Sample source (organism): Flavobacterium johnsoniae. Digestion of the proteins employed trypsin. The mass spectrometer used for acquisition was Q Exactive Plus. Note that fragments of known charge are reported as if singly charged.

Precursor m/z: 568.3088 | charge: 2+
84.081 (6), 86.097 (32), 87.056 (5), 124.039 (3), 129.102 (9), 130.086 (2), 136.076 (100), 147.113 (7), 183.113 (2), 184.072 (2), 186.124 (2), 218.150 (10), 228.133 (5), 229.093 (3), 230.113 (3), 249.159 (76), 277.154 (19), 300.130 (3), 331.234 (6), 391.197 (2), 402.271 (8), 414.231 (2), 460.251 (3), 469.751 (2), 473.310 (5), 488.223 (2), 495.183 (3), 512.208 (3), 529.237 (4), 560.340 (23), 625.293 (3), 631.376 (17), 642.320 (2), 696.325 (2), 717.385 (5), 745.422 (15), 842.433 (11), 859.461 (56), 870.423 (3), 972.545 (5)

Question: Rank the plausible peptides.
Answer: YLNNASAALAK - 0.99

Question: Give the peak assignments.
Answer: 84.081 -> immonium K-NH3 | 86.097 -> immonium L/I | 87.056 -> immonium N | 129.102 -> y1-H2O | 130.086 -> y1-NH3 | 136.076 -> immonium Y | 147.113 -> y1 | 218.150 -> y2 | 228.133 -> internal LN | 229.093 -> internal NN | 230.113 -> internal ASA | 249.159 -> a2 | 277.154 -> b2 | 300.130 -> internal NNA | 331.234 -> y3 | 391.197 -> b3 | 402.271 -> y4 | 473.310 -> y5 | 560.340 -> y6 | 631.376 -> y7 | 745.422 -> y8 | 842.433 -> y9-NH3 | 859.461 -> y9 | 972.545 -> y10

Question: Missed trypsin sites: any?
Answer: The peptide contains none.